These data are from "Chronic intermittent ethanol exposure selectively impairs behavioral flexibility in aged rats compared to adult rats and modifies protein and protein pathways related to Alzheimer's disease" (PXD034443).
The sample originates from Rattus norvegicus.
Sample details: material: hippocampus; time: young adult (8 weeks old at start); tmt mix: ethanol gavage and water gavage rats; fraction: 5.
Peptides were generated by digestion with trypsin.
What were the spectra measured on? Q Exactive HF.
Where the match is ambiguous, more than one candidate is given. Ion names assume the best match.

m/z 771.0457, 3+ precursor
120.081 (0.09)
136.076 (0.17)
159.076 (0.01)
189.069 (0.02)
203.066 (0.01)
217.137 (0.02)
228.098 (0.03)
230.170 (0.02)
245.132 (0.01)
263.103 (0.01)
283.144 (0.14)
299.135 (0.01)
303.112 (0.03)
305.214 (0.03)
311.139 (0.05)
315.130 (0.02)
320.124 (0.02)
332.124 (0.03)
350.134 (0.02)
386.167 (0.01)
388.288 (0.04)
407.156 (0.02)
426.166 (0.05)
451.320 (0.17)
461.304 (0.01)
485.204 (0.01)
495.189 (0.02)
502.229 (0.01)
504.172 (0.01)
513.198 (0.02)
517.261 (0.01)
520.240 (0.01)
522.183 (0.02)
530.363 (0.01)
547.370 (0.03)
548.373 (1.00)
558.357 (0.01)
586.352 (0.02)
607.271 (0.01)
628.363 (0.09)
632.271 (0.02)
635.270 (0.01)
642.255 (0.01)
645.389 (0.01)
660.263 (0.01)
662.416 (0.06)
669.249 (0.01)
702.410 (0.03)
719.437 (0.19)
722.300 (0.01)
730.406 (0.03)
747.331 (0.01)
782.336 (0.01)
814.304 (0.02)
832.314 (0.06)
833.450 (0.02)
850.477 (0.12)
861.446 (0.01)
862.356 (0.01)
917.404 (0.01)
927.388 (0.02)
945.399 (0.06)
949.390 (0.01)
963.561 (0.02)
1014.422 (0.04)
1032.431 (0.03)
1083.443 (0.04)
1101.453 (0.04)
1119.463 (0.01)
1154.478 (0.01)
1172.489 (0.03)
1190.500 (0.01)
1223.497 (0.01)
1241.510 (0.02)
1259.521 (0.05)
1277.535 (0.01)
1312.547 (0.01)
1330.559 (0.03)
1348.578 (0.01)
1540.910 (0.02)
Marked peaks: y2 548.373, y4 719.437, Imm-Y 136.076, y1 451.320, a2 283.144, y5 850.477, Imm-F 120.081, b7 832.314, b8 945.399, y3 662.416, b2 311.139, b12-H2O 1259.521, b3 426.166, b9-H2O 1014.422, b10-H2O 1101.453, b9 1032.431, b11-H2O 1172.489, MGN internal 303.112, FDS-H2O internal 332.124, b13-H2O 1330.559, cleaved tag 305.214, y4-NH3 702.410, b4 513.198, FGD internal 320.124, b8-H2O 927.388, b4-H2O 495.189, y6 963.561, y5-NH3 833.450, FDS internal 350.134, DSFG internal 407.156, IM-CO internal 217.137, b7-H2O 814.304, MG internal 189.069, a5 632.271, b12 1277.535, SA internal 159.076, b13 1348.578, y3-NH3 645.389, FD internal 263.103, b5-H2O 642.255, y2-H2O 530.363, DS internal 203.066, IM internal 245.132, b5 660.263, b10 1119.463, b11 1190.500, a8 917.404, a4 485.204
Assignment: YFDSFGDLSSASAIMGNPK[TMTpro]
Reliability: 99%
Molecular formula: C97[13C]7H156N22[15N]2O33S
Precursor error: -0.4 ppm
Share of listed intensity explained: 83%
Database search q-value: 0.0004
Measured neutral mass: 2310.115 Da
Stretches of unproven order: Y1-F2, G6-D7